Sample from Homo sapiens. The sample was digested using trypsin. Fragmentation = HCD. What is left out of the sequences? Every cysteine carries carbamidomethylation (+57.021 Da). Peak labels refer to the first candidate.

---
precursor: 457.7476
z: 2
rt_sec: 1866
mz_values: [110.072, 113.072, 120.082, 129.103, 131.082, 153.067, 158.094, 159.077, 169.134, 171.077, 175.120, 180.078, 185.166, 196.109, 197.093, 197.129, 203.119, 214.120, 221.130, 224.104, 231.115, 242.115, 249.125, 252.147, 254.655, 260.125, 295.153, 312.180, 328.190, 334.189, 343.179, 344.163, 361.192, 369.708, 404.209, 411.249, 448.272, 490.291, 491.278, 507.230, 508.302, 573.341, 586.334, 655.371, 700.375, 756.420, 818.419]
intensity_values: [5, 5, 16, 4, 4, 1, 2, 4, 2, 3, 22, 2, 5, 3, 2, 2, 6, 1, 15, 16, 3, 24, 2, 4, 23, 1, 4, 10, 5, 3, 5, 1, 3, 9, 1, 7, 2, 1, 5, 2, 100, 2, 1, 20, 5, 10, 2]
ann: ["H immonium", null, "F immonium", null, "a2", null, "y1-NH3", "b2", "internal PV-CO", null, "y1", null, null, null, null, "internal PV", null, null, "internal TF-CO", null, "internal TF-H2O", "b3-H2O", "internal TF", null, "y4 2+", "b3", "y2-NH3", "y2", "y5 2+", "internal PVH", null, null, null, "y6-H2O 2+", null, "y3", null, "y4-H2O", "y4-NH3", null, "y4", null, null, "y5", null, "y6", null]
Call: ASTFPVHR
Probability: 99%
Theoretical neutral mass: 913.4770 Da
Error: +4.0 ppm
Matched intensity: 80%
Bonds covered: 6 of 7
Order taken from the database: A1-S2